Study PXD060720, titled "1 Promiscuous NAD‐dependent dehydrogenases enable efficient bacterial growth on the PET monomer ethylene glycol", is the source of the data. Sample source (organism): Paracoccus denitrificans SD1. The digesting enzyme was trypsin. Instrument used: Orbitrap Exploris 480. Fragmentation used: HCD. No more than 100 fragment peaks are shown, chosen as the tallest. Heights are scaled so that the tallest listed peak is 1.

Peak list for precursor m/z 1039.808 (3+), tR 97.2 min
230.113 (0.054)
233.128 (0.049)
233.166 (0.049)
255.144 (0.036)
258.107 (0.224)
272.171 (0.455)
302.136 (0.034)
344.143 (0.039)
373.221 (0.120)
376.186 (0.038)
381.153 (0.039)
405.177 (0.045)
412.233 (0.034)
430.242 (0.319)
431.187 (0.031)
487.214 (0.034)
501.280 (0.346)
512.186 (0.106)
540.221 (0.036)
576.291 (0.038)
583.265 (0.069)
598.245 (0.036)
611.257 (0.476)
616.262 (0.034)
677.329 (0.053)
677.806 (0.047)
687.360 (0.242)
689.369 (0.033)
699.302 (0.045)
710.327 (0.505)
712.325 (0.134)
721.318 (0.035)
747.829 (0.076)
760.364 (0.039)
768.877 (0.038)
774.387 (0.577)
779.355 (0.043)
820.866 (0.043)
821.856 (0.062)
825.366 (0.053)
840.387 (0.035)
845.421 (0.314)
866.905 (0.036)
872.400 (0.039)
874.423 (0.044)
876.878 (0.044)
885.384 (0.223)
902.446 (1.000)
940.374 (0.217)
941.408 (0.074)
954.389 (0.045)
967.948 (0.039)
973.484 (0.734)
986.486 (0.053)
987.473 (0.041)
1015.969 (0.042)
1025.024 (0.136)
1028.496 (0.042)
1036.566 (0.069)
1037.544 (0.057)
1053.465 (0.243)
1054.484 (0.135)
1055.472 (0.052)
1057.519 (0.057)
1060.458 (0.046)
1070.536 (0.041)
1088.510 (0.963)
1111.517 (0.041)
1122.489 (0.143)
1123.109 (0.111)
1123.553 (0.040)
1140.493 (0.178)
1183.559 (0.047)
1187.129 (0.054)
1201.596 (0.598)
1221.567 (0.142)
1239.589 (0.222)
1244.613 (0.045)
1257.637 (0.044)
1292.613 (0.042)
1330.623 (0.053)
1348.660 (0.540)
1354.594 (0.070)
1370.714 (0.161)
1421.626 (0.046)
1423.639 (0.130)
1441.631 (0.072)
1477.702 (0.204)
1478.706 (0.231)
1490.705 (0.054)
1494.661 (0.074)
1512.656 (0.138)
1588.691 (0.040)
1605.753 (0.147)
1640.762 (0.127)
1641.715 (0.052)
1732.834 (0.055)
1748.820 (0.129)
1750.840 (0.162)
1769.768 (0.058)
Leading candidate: AGHDMVVN(deam)DLSVDSAQEFLDAGASWAGTPR
ID confidence: 0.98
Mods: deamidation on N8
Chemical formula: C133H201N37O48S
Calculated monoisotopic mass: 3116.4145 Da
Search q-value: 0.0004
Protein: Tartronate semialdehyde reductase (Pden_3216, A1B703)
Residues: 22-51
Order not fixed by the main ion series: A1-D4, P29-R30
Assigned peaks:
ion	m/z
y2	272.17
y3	373.22
y4	430.24
y5	501.28
y6	687.36
y7	774.39
y8	845.42
y9	902.45
y10	973.48
y11	1088.51
y12	1201.60
y13	1348.66
y14	1477.70
y15	1605.75
b4	381.15
b5	512.19
b6	611.26
b7	710.33
b8	825.37
b9	940.37
b10	1053.47
b11	1140.49
b12	1239.59
b13	1354.59
b13(2+)	677.81
b14	1441.63
b14(2+)	721.32
b15	1512.66
b16(2+)	820.87
b17	1769.77
b17(2+)	885.38
b28(2+)	1423.64
y2-NH3	255.14
y4-H2O	412.23
b11-H2O	1122.49
b12-H2O	1221.57
b14-H2O(2+)	712.33
b15-H2O	1494.66
b15-H2O(2+)	747.83
b17-NH3(2+)	876.88
a6	583.27
int(AGT)	230.11
int(QE)	258.11
int(SVD)	302.14
int(N(deam)DL)	344.14
int(FLD)	376.19
int(QEF)	405.18
y14 iso1	1478.71